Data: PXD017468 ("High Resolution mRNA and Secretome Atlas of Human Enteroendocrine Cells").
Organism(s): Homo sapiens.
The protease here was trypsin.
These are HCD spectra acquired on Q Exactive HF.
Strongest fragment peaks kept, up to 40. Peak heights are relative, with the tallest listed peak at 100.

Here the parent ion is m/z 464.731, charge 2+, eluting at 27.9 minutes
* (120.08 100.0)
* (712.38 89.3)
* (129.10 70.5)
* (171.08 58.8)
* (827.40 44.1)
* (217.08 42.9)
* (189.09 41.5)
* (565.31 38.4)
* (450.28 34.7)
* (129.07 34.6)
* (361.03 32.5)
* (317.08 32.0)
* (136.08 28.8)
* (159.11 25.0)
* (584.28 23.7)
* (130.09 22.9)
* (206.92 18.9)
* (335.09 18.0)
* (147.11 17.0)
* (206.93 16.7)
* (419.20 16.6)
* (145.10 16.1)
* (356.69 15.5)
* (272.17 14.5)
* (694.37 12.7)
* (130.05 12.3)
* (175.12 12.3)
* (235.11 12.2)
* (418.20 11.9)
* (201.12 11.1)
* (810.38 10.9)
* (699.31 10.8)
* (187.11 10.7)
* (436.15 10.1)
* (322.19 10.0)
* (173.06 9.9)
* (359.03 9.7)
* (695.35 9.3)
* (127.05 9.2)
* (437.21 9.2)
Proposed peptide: TDFDRFK (99%)
Elemental formula: C42H61N11O13; Theoretical neutral mass: 927.4450 Da; Backbone bonds with an ion: 5 of 6; Protein match: Large ribosomal subunit protein eL14 (RPL14, P50914); Species: Homo sapiens; Neutral mass: 927.447 Da
Fragment annotation: 147.11 [y1], 450.28 [y3], 565.31 [y4], 712.38 [y5], 356.69 [y5²⁺], 827.40 [y6], 217.08 [b2], 129.10 [y1-H2O], 130.09 [y1-NH3], 694.37 [y5-H2O], 695.35 [y5-NH3], 810.38 [y6-NH3], 189.09 [a2], 419.20 [internal FDR], 120.08 [Imm-F]